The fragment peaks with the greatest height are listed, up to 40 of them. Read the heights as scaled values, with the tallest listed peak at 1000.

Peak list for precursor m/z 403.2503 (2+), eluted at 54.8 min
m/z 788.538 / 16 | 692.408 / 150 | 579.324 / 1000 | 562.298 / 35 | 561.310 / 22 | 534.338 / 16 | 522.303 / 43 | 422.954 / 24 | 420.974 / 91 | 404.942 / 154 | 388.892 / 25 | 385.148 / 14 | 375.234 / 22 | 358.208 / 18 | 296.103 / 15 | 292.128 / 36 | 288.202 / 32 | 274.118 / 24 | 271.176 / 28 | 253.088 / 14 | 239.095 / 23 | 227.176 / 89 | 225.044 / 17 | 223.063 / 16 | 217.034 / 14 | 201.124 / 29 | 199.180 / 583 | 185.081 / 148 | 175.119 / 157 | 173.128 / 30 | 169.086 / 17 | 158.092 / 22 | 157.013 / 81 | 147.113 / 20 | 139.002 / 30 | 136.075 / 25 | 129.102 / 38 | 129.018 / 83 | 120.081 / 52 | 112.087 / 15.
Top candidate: LIGFSIR
Probability correct: 99%
Chemical formula: C38H64N10O9; Precursor mass error: +0.3 ppm; Share of listed intensity explained: 73%; Bonds covered: 6 of 6; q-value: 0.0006; From protein: Dedicator of cytokinesis protein 2 (DOCK2, Q92608); Taxon: Homo sapiens; Observed mass: 804.486 Da; Order not shown by the fragments: none
Peak annotations: {"112.087": "imm R-NH3", "120.081": "imm F", "158.092": "y1-NH3", "173.128": "int(SI-CO)", "175.119": "y1", "199.180": "a2", "201.124": "int(SI)", "227.176": "b2", "271.176": "y2-NH3", "274.118": "int(GFS-H2O)", "288.202": "y2", "292.128": "int(GFS)", "358.208": "y3-NH3", "375.234": "y3", "522.303": "y4", "561.310": "y5-H2O", "562.298": "y5-NH3", "579.324": "y5", "692.408": "y6"}

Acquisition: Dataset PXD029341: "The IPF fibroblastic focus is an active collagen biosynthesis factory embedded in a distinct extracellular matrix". Sample: Homo sapiens. Sample details: material: lung tissue, laser capture microdissected; clinical group: non-fibrotic control. Protein digestion was performed with trypsin. Precursors were fragmented using HCD; instrument: Q Exactive HF.